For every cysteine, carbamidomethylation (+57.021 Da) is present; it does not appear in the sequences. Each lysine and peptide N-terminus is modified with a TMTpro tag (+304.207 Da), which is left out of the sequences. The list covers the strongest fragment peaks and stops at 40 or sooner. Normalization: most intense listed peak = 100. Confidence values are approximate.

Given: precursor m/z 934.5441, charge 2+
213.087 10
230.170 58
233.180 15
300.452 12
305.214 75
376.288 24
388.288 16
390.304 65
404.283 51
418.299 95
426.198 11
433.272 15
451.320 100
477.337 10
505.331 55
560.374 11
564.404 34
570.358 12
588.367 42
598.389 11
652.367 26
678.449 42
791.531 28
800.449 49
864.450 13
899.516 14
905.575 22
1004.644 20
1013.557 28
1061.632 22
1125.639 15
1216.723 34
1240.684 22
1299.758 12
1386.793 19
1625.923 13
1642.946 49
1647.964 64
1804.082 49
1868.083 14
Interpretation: ISM[+15.9949]PDVNLNLK [0.99]
PTMs: oxidation on M3 | Elemental formula: C70[13C]14H144N16[15N]4O24S | Monoisotopic mass: 1867.0734 Da | Intensity explained: 66% | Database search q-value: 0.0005 | Protein match: Neuroblast differentiation-associated protein AHNAK (AHNAK, Q09666) | Residues: 2184-2194 | Organism: Homo sapiens | Residues whose order the peaks leave open: P4-D5
Fragment annotation: 213.087 [int. PD], 305.214 [tag ion], 390.304 [a1], 418.299 [b1], 426.198 [int. PDVN], 451.320 [y1], 477.337 [a2], 505.331 [b2], 564.404 [y2], 588.367 [b3-CH4SO], 652.367 [b3], 678.449 [y3], 791.531 [y4], 800.449 [b5-CH4SO], 864.450 [b5], 899.516 [b6-CH4SO], 905.575 [y5], 1004.644 [y6], 1013.557 [b7-CH4SO], 1216.723 [y8], 1240.684 [b9-CH4SO], 1299.758 [y9-CH4SO], 1386.793 [y10-CH4SO], 1868.083 [prec]

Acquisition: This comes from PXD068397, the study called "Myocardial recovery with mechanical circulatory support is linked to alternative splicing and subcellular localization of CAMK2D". The sample comes from Homo sapiens. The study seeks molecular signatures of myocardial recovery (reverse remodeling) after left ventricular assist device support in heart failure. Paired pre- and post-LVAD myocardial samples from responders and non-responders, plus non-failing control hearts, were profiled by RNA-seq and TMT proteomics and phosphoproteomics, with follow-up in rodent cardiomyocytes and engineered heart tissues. Enzymatic digestion was performed using trypsin. MS used: Q Exactive HF-X. These are deconvoluted peaks, so an ion of higher charge, the precursor included, can appear at its 1+ m/z.